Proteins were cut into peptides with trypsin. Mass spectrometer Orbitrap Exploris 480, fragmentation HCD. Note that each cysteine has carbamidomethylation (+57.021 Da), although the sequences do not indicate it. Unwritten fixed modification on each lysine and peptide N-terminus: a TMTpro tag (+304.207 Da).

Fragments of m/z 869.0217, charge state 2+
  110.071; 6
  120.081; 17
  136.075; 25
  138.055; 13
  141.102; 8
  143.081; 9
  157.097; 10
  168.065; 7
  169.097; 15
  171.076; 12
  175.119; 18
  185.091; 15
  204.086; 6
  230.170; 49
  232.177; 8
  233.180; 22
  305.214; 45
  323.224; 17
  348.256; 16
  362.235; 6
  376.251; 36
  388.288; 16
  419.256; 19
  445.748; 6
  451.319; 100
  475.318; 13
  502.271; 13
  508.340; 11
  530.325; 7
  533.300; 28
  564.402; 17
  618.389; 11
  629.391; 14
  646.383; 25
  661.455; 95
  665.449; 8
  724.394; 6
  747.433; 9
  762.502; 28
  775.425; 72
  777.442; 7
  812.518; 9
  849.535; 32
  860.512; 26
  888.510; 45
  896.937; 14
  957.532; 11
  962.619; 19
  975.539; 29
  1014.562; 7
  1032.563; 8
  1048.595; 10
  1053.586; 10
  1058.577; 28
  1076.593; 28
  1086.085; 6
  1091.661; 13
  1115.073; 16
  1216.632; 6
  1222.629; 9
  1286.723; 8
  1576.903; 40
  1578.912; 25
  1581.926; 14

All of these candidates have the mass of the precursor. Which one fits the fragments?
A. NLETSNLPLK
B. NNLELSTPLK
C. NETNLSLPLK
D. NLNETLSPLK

Select B (NNLELSTPLK). The matched b and y ions number 6 for A, 15 for B, 6 for C and 10 for D.

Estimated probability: 99%
Identified fragments:
ion	m/z
y1	451.319
y3	661.455
b4	775.425
intact tag	305.214
b5	888.510
y5	849.535
b6	975.539
y4	762.502
b2	533.300
b7-18	1058.577
b7	1076.593
prec-17(2+)	860.512
b3	646.383
y6	962.619
b1	419.256
y2	564.402
y7	1091.661
a3	618.389
b6-18	957.532
a7	1048.595
a4	747.433
b9	1286.723